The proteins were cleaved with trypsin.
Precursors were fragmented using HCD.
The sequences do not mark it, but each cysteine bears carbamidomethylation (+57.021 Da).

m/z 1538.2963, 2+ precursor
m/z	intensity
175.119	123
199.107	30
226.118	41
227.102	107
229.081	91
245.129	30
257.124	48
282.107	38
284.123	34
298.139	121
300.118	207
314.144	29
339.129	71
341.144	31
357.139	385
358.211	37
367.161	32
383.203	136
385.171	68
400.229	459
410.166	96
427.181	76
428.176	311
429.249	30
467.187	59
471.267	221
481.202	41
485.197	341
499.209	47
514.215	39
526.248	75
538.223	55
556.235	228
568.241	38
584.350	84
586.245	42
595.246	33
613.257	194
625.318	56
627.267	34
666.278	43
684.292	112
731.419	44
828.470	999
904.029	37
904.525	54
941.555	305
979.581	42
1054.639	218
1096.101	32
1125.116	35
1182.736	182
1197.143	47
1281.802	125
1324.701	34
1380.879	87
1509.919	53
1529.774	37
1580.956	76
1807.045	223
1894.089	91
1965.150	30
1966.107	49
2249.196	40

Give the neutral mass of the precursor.
Computed: 3074.578 Da. Method: (m/z − 1.00728) × 2.

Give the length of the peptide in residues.
Residues: 33.

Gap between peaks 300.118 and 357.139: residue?
Observed difference: 57.021. Matching residue: glycine (G). Residue mass: 57.021.

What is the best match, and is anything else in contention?
(ac)-GEAGAGAGASGGPEASPEAEVVKLLPFLAPGAR (confidence 99%)

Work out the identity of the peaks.
y1+ (175.119) | int. PE-CO (199.107) | int. APG (226.118) | int. PE (227.102) | b2+ (229.081) | int. PF (245.129) | int. AGAG (257.124) | b3-H2O+ (282.107) | int. GPE (284.123) | int. PEA (298.139) | b3+ (300.118) | b4-H2O+ (339.129) | int. GGPE (341.144) | b4+ (357.139) | int. LPF (358.211) | y4-NH3+ (383.203) | int. PEAS (385.171) | y4+ (400.229) | b5-H2O+ (410.166) | int. PEAE (427.181) | b5+ (428.176) | int. PFLA (429.249) | b6-H2O+ (467.187) | y5+ (471.267) | b6+ (485.197) | int. PEAEV (526.248) | b7-H2O+ (538.223) | b7+ (556.235) | y6+ (584.350) | b8-H2O+ (595.246) | b8+ (613.257) | int. PEAEVV (625.318) | b9-H2O+ (666.278) | b9+ (684.292) | y7+ (731.419) | y8+ (828.470) | y17++ (904.029) | y17++ 13C (904.525) | y9+ (941.555) | y10+ (1054.639) | y21++ (1096.101) | y11+ (1182.736) | y12+ (1281.802) | y28++ (1324.701) | y13+ (1380.879) | y14+ (1509.919) | precursor-NH3++ (1529.774) | y15+ (1580.956) | y17+ (1807.045) | y18+ (1894.089)

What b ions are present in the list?
b2, b3, b4, b5, b6, b7, b8 and b9.

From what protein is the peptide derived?
Protein HGH1 homolog (HGH1, Q9BTY7), residues 2 to 34.

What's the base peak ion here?
m/z 828.470 is y8+: the last 8 residues (PFLAPGAR), charge 1+.